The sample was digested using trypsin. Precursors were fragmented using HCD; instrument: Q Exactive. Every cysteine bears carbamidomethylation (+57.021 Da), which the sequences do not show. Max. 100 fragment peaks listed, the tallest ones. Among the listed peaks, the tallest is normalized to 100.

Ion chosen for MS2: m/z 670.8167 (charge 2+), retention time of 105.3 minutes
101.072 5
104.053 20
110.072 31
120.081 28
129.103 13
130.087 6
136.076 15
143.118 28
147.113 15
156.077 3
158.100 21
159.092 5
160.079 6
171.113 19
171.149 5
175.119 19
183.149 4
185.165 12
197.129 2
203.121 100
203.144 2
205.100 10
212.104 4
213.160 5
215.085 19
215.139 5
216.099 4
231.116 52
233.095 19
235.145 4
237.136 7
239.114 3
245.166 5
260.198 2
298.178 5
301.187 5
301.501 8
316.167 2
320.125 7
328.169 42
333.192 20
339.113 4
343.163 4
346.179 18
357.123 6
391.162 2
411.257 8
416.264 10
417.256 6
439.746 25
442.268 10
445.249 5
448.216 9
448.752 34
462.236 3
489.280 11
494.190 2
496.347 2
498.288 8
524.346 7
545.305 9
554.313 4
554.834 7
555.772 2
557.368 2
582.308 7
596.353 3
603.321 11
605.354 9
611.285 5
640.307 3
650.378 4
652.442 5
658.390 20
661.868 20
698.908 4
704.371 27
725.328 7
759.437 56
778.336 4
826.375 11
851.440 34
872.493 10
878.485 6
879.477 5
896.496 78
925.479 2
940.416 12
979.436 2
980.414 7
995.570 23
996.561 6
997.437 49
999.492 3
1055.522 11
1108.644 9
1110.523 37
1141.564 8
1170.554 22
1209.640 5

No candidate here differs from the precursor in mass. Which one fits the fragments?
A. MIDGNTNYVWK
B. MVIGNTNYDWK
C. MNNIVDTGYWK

Choice B (MVIGNTNYDWK).

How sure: 99%
Matched peaks: 104.053 imm. M, 129.103 y1-H2O, 130.087 y1-NH3, 136.076 imm. Y, 147.113 y1, 159.092 imm. W, 203.121 a2, 231.116 b2, 316.167 y2-NH3, 333.192 y2, 448.216 y3, 494.190 int. TNYD, 611.285 y4, 725.328 y5, 826.375 y6, 940.416 y7, 979.436 y8-H2O, 980.414 y8-NH3, 997.437 y8, 1110.523 y9